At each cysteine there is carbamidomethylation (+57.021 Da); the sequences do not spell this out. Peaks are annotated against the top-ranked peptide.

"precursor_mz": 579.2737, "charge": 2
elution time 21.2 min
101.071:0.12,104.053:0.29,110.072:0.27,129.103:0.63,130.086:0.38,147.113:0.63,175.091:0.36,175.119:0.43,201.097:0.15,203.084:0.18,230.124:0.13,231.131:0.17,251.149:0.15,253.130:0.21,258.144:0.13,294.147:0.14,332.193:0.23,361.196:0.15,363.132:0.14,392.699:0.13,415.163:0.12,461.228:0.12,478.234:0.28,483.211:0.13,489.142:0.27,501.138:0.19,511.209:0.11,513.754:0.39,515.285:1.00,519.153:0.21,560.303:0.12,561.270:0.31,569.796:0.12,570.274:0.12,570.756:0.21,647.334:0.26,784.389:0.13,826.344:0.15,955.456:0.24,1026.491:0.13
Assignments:
147.11,y1
129.10,y1-H2O
513.75,y10²⁺
130.09,y1-NH3
175.09,a2
104.05,immonium M
478.23,y9²⁺
110.07,immonium H
647.33,y6
955.46,y9
332.19,y3
570.76,parent-NH3²⁺
203.08,b2
826.34,b8
392.70,y7²⁺
483.21,a5
258.14,y2-NH3
1026.49,y10
784.39,y7
461.23,y4
560.30,y5
101.07,immonium Q
570.27,parent-H2O²⁺
511.21,b5
First choice: MAGNHSVEGQK
Assignment confidence: very high, 99%
Modified residues: none
Chemical formula: C46H76N16O17S
Monoisotopic mass: 1156.5295 Da
Mass error: +2.9 ppm
Intensity explained: 60%
Protein: AVL9 cell migration associated (AVL9, A0A8V0ZAB7)
Position in protein: 283-293
Measured neutral mass: 1156.533 Da
Order taken from the database: G3-N4, G9-Q10

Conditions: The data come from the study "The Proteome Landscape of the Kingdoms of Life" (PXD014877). Sample details: organism: Gallus gallus; fraction: high-pH fraction 7. Digested with trypsin. MS/MS on Q Exactive, fragmentation by HCD.